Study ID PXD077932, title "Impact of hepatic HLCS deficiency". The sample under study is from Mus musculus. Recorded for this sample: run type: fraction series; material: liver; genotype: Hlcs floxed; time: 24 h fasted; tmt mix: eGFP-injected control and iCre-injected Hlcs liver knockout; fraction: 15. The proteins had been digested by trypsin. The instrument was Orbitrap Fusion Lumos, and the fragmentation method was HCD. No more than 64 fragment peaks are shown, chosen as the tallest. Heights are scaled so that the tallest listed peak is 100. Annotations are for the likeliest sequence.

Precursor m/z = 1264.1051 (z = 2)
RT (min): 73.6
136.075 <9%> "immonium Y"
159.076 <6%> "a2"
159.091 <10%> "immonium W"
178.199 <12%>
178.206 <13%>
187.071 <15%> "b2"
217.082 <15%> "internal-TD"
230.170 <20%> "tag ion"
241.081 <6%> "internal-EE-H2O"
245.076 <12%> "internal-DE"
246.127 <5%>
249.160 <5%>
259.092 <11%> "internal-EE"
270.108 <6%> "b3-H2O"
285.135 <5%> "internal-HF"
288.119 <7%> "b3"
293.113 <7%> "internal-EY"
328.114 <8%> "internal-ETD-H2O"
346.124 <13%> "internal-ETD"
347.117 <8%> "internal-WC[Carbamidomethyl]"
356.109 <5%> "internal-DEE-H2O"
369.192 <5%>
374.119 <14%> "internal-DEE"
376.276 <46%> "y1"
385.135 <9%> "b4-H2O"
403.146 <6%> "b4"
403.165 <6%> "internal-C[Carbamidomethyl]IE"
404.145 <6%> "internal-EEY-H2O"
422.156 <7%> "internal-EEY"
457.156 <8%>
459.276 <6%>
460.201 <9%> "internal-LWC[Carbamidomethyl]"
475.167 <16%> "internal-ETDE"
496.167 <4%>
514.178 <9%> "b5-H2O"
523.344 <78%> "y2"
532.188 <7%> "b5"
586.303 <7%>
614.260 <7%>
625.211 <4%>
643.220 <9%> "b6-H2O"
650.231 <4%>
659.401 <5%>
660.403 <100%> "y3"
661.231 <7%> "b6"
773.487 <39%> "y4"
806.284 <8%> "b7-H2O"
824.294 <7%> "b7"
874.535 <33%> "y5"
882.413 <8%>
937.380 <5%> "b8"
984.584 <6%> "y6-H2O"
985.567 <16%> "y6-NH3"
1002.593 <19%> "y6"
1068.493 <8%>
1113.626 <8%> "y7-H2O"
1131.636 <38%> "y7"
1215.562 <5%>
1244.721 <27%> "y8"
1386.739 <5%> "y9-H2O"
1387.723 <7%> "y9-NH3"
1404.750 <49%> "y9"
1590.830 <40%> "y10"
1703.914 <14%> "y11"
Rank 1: GETDEEYLWC[Carbamidomethyl]IEQTLHFK[TMT6plex] [firm]
Modified residues: carbamidomethylation on C10 and a TMT 6/10/11-plex tag on K18; Formula: C111[13C]4H168N25[15N]O36S; Observed mass: 2526.196 Da